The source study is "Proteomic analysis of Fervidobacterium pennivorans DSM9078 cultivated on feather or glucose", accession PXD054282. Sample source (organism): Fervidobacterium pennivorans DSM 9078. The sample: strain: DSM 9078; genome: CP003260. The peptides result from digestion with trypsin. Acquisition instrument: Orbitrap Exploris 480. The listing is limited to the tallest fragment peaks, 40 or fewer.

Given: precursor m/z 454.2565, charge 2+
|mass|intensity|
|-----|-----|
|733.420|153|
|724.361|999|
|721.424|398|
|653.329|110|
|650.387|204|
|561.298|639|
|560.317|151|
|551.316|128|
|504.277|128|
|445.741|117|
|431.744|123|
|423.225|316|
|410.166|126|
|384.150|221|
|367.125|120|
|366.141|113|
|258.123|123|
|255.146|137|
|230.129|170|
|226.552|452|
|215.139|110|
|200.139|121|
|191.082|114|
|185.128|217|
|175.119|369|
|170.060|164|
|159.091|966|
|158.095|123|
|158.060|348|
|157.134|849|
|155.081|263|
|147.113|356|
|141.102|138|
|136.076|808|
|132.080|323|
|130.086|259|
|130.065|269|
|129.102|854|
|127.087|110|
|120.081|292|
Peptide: WAVKFEK, probability 99%
Modified residues: none
Formula: C45H66N10O10
Precursor error: +2.3 ppm
Share of listed intensity explained: 35%
Backbone bonds with an ion: 5 of 6
Source protein: Aminomethyltransferase (gcvT, H9UCE8)
Specificity: one end was not made by the enzyme
Residues whose order the peaks leave open: F5-E6
Peaks accounted for:
* 120.081 = F immonium
* 129.102 = y1-H2O
* 130.086 = y1-NH3
* 147.113 = y1
* 159.091 = W immonium
* 230.129 = a2
* 258.123 = b2
* 423.225 = y3
* 445.741 = prec-NH3^2+
* 551.316 = y4
* 650.387 = y5
* 721.424 = y6